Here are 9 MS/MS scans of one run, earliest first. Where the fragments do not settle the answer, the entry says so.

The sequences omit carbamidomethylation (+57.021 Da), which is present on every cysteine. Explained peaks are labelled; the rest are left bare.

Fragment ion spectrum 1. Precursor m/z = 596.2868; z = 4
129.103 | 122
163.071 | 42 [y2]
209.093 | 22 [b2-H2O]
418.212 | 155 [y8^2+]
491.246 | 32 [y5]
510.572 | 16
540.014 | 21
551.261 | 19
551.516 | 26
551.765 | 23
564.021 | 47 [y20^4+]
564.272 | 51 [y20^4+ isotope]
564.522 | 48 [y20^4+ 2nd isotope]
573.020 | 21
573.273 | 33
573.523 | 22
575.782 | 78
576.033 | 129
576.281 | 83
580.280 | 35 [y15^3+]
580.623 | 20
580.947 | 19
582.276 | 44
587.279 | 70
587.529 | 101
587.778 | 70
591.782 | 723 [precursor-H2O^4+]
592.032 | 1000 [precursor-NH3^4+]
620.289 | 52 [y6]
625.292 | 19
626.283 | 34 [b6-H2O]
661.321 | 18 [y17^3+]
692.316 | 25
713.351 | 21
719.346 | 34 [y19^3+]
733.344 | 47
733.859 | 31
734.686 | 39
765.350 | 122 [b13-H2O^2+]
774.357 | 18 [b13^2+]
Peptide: EPSSKDVM[Oxidation]EKREDSKEAEKSG (confidence 90%)
Modifications: oxidation on M8; Theoretical neutral mass: 2381.1016 Da; Error: +6.9 ppm; Cleavages seen: 8 of 20; Protein's organism: Homo sapiens; Order not fixed by the main ion series: K5-D6, V7-D13, S14-K15, A17-K19, S20-G21

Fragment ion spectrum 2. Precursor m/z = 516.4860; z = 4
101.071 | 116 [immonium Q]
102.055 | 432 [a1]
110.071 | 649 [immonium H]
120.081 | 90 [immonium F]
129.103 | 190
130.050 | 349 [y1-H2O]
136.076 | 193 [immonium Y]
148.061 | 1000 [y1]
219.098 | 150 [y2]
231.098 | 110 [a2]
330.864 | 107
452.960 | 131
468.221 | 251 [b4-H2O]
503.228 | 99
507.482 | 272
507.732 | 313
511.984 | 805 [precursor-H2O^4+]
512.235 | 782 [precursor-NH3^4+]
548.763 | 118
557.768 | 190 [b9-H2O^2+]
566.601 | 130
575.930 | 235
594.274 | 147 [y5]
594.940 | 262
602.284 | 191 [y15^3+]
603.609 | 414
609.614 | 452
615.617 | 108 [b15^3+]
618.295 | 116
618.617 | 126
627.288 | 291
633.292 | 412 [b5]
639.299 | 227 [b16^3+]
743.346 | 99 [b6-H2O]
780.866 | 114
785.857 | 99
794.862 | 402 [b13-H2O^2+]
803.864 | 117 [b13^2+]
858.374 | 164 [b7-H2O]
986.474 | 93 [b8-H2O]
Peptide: EEARFQDKQYSSHHTAE (confidence 90%)
Modifications: none; Theoretical neutral mass: 2061.9140 Da; Error: +0.4 ppm; Cleavages seen: 6 of 16; Protein's organism: Homo sapiens; Order not fixed by the main ion series: A3-F5, Q6-S12, H14-T15

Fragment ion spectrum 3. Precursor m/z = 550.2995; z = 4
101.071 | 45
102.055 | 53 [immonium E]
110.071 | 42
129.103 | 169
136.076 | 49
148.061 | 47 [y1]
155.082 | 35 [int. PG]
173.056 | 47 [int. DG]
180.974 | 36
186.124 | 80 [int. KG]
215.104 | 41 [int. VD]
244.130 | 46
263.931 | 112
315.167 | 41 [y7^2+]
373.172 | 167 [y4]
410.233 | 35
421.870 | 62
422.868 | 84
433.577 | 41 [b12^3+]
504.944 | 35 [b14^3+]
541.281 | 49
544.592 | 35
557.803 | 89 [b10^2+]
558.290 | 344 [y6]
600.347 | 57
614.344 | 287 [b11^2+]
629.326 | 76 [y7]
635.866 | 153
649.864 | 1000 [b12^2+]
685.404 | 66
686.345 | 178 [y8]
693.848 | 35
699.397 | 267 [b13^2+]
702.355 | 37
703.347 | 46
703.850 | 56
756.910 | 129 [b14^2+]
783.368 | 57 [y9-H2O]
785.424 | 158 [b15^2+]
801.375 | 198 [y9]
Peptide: IRKGESRSEALAVDGAGKPGAE (confidence 90%)
Modifications: none; Theoretical neutral mass: 2197.1451 Da; Error: +10.8 ppm; Cleavages seen: 9 of 21; Protein's organism: Homo sapiens; Order not fixed by the main ion series: I1-A10, G17-K18, P19-A21

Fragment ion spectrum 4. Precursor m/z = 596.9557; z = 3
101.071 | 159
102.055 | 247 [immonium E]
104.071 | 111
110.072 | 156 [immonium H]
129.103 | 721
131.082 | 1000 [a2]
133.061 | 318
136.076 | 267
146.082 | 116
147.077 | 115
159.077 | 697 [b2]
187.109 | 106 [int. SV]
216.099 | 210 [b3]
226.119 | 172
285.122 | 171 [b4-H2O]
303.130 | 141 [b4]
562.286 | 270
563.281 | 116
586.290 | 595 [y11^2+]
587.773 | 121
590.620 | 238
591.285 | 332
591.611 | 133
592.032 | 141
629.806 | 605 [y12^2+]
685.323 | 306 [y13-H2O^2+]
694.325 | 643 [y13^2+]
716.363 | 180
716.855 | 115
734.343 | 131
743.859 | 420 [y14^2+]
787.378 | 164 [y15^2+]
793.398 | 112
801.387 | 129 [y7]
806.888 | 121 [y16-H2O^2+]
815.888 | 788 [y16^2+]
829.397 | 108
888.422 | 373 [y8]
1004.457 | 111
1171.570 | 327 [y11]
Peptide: SAGSVESPSVSSTHRVSD (confidence 90%)
Modifications: none; Theoretical neutral mass: 1787.8286 Da; Error: +9.3 ppm; Cleavages seen: 8 of 17; Protein's organism: Homo sapiens; Order not fixed by the main ion series: S1-A2, P8-V10, S12-D18

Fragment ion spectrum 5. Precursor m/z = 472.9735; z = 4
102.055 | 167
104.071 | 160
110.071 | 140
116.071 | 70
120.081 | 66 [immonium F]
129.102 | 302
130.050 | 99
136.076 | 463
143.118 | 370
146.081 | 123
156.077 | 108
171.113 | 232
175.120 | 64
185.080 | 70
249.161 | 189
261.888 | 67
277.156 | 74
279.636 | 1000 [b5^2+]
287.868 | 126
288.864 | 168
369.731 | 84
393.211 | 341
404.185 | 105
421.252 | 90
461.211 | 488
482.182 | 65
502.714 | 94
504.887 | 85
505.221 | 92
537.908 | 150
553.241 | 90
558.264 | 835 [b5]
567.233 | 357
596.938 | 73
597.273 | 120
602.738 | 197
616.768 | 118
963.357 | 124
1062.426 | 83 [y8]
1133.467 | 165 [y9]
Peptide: TGQDRVVALVDM[Oxidation]DCFF (confidence 60%)

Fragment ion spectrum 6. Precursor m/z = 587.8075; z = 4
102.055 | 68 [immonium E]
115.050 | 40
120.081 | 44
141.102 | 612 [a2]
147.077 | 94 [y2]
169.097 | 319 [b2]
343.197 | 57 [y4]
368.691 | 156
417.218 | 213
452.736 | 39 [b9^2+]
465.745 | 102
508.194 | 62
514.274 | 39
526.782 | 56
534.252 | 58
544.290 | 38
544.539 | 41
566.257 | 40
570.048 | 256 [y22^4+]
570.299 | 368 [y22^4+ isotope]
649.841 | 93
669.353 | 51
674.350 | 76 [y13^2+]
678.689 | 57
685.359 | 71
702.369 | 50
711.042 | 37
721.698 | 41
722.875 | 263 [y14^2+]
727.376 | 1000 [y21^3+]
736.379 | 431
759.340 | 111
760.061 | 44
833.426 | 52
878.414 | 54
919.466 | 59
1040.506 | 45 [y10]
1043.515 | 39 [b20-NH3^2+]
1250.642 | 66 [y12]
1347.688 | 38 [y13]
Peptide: APPGRPEAQPPPLSSEHKEPVAG (confidence 80%) or APPGRPEQAPPPLSSEHKEPVAG (confidence 10%)

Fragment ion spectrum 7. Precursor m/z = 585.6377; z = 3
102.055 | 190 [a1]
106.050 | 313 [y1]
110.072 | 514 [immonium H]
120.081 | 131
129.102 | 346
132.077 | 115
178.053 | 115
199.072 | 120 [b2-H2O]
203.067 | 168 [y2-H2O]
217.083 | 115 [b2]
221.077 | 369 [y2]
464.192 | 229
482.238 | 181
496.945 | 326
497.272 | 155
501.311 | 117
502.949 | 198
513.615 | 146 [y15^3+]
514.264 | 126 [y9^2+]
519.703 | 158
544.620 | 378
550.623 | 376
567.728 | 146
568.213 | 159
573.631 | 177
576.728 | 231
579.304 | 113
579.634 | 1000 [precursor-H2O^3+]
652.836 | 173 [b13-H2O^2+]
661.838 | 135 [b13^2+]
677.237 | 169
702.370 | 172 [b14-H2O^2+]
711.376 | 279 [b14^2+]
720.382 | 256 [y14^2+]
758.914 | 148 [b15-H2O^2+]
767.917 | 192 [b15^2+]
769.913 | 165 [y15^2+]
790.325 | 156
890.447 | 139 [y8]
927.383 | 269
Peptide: ESVGKGAVHDVKDVLDS (confidence 99%)
Modifications: none; Theoretical neutral mass: 1753.8846 Da; Error: +3.8 ppm; Cleavages seen: 8 of 16; Protein's organism: Homo sapiens; Order not fixed by the main ion series: E1-S2, G4-V8, D10-D13

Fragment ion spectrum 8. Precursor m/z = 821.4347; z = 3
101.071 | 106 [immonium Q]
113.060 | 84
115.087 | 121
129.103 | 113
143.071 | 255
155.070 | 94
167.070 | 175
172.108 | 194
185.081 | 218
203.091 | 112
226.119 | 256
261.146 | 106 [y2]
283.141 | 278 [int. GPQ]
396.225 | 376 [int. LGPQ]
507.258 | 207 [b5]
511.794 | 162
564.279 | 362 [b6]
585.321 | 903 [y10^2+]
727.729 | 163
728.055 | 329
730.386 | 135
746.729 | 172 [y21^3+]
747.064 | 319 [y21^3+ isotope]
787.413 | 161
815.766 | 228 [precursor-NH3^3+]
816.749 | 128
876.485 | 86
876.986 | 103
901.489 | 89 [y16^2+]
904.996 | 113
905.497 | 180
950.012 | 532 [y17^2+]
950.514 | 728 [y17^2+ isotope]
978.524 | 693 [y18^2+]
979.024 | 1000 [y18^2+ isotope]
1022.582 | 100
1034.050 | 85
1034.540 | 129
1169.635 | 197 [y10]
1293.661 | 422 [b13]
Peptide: [Gln->pyro-Glu]-QLGPQGPPHLVADPSKKQGPWLE (confidence 60%)

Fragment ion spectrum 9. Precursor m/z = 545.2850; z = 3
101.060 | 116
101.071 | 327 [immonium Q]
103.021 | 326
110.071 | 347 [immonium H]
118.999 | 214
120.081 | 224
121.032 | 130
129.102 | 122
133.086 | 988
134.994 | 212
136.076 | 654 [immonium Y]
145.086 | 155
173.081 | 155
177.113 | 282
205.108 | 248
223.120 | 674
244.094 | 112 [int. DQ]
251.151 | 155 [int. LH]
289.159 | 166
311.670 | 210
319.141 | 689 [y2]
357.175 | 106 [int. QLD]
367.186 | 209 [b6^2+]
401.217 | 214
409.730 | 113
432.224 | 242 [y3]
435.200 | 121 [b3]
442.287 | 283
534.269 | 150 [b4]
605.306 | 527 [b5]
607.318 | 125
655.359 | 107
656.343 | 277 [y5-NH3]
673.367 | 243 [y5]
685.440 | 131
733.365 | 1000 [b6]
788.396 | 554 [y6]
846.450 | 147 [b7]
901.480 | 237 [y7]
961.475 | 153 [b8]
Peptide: YDRVAQLDQLLHY (confidence 99%)
Modifications: none; Theoretical neutral mass: 1632.8260 Da; Error: +4.4 ppm; Cleavages seen: 8 of 12; Protein's organism: Homo sapiens; Order not fixed by the main ion series: Y1-R3, Q9-L10, H12-Y13

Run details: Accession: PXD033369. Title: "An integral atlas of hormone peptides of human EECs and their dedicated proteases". The sample derives from Homo sapiens. Protease: none. Instrument | Orbitrap Exploris 480.